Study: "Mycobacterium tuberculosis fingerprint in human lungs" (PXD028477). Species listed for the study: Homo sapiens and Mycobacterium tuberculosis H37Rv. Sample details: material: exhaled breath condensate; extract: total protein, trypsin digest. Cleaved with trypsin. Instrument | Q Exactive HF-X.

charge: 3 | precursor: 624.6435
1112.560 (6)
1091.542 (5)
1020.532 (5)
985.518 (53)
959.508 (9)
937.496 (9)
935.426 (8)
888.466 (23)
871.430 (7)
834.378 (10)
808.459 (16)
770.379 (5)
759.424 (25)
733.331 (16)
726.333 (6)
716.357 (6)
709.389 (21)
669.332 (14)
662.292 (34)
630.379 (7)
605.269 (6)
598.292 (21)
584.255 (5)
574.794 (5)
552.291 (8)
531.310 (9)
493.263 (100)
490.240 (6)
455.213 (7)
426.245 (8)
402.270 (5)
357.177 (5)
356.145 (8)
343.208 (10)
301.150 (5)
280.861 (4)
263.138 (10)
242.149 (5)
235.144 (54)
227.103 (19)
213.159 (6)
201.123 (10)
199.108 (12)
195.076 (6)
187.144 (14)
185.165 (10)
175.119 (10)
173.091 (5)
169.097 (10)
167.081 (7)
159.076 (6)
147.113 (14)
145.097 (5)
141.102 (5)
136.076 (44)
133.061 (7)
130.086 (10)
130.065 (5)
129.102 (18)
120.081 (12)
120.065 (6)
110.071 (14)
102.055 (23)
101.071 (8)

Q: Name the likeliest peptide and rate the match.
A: APIGLGEAVETTAGDM(ox)PAR [high]

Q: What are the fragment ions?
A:
662.29,y6
102.06,imm. E
709.39,b8
598.29,y6-CH4SO
733.33,y7
808.46,b9
669.33,y7-CH4SO
175.12,y1
169.10,b2
834.38,y8
343.21,y3
937.50,b10
426.25,y4-CH4SO
935.43,y9
871.43,y9-CH4SO
490.24,y4
605.27,y5
141.10,a2
770.38,y8-CH4SO
1020.53,b11-H2O

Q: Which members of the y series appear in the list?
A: y1, y3, y4, y5, y6, y7, y8 and y9.

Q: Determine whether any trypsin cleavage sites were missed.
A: Missed cleavages: none.